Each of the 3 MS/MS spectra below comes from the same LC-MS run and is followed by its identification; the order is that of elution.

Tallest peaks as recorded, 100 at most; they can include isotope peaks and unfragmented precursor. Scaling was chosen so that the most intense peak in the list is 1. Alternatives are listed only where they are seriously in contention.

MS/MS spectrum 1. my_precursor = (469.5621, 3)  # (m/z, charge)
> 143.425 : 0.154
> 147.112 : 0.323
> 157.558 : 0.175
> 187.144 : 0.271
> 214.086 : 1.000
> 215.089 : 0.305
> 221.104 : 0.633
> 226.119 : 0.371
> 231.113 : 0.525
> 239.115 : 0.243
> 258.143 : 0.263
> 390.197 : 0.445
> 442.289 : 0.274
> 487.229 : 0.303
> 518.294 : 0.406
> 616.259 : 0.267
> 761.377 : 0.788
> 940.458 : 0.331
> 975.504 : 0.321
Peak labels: y1 at 147.112, b2-CH4SO at 231.113, y2-H2O at 258.143, y3 at 390.197, y4 at 518.294, y7 at 761.377, y9 at 975.504
Likeliest peptide: FM[Oxidation]HTIGADKNEK
Confidence: very likely, 90%
PTMs: oxidation on M2
Formula: C60H95N17O20S
Share of listed intensity explained: 42%
Backbone bonds with an ion: 5 of 11
Observed mass: 1405.664 Da

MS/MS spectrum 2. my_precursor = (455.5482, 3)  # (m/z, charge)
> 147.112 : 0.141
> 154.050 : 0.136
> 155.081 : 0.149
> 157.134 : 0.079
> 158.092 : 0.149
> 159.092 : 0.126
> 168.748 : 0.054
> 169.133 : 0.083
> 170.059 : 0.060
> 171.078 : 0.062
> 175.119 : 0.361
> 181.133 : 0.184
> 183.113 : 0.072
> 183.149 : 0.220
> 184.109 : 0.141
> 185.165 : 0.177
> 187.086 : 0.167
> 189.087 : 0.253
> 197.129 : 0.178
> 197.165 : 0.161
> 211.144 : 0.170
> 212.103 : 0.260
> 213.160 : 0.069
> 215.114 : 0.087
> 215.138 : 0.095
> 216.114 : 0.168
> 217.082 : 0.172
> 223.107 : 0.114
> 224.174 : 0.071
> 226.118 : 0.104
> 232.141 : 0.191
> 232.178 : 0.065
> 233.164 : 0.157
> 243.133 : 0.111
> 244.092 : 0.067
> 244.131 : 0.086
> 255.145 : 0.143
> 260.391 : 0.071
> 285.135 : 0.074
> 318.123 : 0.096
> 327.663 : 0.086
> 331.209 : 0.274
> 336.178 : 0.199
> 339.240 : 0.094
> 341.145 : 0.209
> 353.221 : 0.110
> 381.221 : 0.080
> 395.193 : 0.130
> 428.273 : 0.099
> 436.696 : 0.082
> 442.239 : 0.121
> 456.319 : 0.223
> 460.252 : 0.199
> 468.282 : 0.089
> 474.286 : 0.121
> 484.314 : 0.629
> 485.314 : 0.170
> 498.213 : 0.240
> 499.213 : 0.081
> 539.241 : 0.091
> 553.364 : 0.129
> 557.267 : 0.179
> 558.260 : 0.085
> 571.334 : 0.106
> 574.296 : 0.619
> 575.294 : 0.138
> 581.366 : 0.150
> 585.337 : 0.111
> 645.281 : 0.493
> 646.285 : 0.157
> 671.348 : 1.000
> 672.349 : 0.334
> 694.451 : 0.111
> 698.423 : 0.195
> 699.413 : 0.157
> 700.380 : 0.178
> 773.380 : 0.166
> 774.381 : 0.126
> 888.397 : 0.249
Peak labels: y1-NH3 at 158.092, y1 at 175.119, a2 at 189.087, b2 at 217.082, y2-NH3 at 318.123, y3 at 498.213, y3+i at 499.213, y4 at 645.281, y4+i at 646.285, y5 at 773.380, y5+i at 774.381, y6 at 888.397
Likeliest peptide: SELFDKFYC[Carbamidomethyl]R
Confidence: very likely, 95%
PTMs: carbamidomethylation on C9
Formula: C62H89N15O18S
Share of listed intensity explained: 19%
Backbone bonds with an ion: 6 of 9
Observed mass: 1363.623 Da

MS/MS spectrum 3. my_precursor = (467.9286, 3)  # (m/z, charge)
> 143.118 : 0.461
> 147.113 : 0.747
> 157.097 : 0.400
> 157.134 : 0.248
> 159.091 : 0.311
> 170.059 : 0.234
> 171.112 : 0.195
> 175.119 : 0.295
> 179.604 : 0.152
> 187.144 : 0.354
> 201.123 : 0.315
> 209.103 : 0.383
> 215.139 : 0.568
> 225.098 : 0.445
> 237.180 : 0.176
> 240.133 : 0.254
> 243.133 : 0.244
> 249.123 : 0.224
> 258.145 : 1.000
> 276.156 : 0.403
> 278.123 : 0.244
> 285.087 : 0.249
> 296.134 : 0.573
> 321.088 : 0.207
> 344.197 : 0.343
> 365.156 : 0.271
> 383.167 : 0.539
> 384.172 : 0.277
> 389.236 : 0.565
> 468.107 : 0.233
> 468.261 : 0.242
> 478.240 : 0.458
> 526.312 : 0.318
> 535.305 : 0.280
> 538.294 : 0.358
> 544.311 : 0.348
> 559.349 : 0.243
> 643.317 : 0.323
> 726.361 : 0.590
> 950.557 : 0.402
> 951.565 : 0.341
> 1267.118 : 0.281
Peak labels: y1 at 147.113, b2 at 157.097, y2-H2O at 258.145, y2 at 276.156, internal SAH-H2O at 278.123, internal SAH at 296.134, internal SAHS at 383.167, internal SAHS+i at 384.172, y3 at 389.236, y9-H2O^2 at 535.305, y9^2 at 544.311, y8 at 950.557, y8+i at 951.565
Likeliest peptide: GVSAHSLFTLLEK
Confidence: very likely, 90%
PTMs: none
Formula: C64H104N16O19
Share of listed intensity explained: 41%
Backbone bonds with an ion: 6 of 12
Observed mass: 1400.764 Da

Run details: Source organism: Madurella mycetomatis. Recorded for this sample: strain: MM55; material: mycelia; treatment: iron limitation; time: 7 days; medium: iron-deplete yeast nitrogen base with glucose and glutamine, pH 6.5; extract: SDS lysate, FASP tryptic digest. Enzymatic digestion was performed using trypsin. Peptides were fragmented with HCD and the spectra were recorded on Q Exactive.